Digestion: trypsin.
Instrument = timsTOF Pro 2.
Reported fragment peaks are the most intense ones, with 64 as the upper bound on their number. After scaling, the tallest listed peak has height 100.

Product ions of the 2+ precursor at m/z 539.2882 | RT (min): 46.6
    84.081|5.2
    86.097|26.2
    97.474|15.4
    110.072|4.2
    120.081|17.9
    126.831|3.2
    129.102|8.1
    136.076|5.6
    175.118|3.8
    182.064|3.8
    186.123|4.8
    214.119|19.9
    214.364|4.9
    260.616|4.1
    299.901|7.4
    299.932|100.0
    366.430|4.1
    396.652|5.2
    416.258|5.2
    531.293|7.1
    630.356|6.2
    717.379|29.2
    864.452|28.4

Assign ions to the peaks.
y1 175.118
y3 416.258
y4 531.293
y5 630.356
y6 717.379
y7 864.452
b2 214.119
a2 186.123
imm L/I 86.097
imm F 120.081

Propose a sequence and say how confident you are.
VNFSVDQIR (confidence 99%)

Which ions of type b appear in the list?
b2.